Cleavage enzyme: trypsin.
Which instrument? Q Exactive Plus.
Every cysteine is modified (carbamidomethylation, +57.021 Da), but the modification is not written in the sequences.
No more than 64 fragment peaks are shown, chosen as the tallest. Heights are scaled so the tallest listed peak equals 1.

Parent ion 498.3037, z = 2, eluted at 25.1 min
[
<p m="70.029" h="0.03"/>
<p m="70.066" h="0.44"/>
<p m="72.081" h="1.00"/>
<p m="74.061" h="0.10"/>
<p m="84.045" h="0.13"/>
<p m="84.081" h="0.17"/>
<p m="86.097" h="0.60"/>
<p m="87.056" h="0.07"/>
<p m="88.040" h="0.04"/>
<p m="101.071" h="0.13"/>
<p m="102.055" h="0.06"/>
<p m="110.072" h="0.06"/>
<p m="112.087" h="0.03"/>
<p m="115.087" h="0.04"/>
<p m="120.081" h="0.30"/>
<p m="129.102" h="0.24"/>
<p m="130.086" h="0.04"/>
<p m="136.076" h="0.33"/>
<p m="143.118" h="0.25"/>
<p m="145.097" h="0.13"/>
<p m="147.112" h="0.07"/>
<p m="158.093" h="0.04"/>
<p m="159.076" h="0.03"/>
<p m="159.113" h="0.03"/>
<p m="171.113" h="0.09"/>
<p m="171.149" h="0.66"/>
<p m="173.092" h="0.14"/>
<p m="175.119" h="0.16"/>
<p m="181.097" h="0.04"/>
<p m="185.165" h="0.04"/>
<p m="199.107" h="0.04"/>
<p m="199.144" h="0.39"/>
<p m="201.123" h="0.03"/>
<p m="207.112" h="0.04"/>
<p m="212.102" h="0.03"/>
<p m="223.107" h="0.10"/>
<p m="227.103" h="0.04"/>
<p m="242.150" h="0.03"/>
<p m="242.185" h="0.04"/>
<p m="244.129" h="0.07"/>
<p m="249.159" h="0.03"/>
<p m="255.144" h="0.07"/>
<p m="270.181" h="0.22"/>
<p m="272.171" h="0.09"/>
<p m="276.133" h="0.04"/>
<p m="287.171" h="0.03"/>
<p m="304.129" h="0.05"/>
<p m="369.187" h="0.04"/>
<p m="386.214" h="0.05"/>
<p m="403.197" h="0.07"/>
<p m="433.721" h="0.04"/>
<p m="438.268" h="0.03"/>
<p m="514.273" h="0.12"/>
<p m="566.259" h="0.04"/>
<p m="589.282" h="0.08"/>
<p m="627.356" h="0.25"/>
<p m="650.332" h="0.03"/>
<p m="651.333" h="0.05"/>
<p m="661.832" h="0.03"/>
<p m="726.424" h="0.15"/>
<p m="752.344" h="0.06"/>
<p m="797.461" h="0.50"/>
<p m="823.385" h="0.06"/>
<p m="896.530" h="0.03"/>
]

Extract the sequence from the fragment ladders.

With m/z 498.3037 and charge 2+, the precursor has a neutral mass of 994.593 Da.

y series, C-terminal end first, starting from the mass of water plus a proton (19.018):
y1 175.119: +156.101 = R
y2 272.171: +97.052 = P
y3 386.214: +114.043 = N
y4 514.273: +128.059 = Q
y5 627.356: +113.083 = L/I
y6 726.424: +99.068 = V
y7 797.461: +71.037 = A
y8 896.530: +99.069 = V
From the last y ion to the intact peptide (MH+): 99.07 = V

b ladder, starting at 1.007 for a proton, read from the N-terminus:
b2 199.144: +198.137 = a gap consistent with V + V
b3 270.181: +71.037 = A

VVAVIQNPR is the matched peptide, and its calculated mass is 994.592 Da. Caveat: nothing in these steps tells L from I.

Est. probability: 0.99
Peak assignments:
70.066,immonium P
72.081,immonium V
84.045,immonium Q-NH3
86.097,immonium L/I
87.056,immonium N
101.071,immonium Q
112.087,immonium R-NH3
143.118,int VA-CO
158.093,y1-NH3
171.113,int VA
171.149,a2
175.119,y1
199.144,b2
212.102,int NP
242.150,int IQ
242.185,a3
255.144,y2-NH3
270.181,b3
272.171,y2
369.187,y3-NH3
386.214,y3
514.273,y4
627.356,y5
726.424,y6
797.461,y7
896.530,y8